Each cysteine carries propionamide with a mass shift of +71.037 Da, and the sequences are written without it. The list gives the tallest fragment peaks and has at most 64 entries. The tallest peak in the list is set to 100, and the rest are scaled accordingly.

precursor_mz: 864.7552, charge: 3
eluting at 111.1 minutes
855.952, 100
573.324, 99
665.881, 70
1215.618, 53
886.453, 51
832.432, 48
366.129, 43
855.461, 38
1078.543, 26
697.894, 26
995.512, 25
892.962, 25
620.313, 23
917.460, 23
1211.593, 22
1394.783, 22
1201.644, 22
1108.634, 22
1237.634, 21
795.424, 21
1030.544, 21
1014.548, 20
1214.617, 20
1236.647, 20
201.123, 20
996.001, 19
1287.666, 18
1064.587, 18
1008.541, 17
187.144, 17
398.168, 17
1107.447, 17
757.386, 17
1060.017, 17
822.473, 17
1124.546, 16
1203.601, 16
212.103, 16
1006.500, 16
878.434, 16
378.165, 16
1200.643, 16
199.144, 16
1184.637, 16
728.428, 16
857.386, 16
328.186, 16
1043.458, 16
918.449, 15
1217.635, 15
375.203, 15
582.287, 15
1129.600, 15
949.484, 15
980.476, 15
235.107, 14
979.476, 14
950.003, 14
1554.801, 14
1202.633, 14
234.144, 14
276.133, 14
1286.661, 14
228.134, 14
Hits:
  AVSSEEGQQFAQEHGLVFLETSAK	70%
Labelled peaks:
  201.123 y2-NH3+
  795.424 y7+
  995.512 y18++
  1060.017 y19++
  1064.587 y10+
  1124.546 y20++
  1184.637 y11-NH3+
  1201.644 y11+
  1211.593 y22++

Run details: The sample: method: Q Exactive HF. Protein digestion was performed with trypsin. Method used for fragmentation: HCD.